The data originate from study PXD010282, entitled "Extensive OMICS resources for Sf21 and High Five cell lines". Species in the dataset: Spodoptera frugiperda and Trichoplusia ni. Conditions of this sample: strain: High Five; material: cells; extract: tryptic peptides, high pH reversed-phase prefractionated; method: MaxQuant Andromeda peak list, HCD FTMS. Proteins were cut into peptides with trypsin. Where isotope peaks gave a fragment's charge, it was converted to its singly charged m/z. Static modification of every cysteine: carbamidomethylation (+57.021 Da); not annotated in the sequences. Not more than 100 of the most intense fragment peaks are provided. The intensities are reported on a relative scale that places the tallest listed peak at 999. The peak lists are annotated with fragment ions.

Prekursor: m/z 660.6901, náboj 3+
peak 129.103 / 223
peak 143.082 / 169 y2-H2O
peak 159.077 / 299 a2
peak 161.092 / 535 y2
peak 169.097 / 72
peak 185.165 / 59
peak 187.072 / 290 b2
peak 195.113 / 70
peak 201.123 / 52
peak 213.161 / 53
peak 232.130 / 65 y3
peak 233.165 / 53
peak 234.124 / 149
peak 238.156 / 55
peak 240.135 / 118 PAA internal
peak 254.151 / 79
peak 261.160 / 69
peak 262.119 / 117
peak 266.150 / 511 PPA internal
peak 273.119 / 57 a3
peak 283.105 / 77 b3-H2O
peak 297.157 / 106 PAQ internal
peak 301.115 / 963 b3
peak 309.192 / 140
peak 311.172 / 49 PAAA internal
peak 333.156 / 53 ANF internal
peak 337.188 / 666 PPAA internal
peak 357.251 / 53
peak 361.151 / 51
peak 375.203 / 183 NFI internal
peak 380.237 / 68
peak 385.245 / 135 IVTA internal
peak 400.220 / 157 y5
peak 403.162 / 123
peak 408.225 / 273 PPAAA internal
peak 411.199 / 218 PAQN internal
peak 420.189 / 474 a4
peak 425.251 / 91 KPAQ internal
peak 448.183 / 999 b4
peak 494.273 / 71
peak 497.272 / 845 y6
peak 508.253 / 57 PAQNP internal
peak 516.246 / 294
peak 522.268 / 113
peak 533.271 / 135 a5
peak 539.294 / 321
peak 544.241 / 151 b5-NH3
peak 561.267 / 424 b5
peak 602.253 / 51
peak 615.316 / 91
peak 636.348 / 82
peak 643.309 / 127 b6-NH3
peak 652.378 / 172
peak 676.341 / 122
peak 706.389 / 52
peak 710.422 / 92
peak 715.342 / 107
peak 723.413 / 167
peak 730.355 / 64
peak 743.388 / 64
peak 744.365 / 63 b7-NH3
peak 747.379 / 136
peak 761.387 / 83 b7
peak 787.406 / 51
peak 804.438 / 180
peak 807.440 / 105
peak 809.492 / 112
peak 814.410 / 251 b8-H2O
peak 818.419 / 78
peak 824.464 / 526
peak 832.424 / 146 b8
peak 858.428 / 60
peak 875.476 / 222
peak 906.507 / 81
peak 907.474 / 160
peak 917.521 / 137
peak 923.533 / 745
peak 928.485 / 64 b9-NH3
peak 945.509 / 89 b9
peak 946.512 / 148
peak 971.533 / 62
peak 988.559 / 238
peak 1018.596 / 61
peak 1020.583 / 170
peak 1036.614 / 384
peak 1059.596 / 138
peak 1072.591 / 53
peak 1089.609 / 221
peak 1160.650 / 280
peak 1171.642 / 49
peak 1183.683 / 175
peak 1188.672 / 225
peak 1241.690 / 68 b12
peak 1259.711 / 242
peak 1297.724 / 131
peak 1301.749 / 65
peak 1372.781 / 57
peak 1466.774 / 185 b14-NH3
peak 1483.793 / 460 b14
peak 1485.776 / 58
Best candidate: DANFIVTAIKPAQNPPAAAA
Posterior probability: 0.99
Molecular formula: C89H142N24O27
Theoretical neutral mass: 1979.0476 Da
Cleavages seen: 12 of 19
Organism: Trichoplusia ni
Precursor neutral mass: 1979.048 Da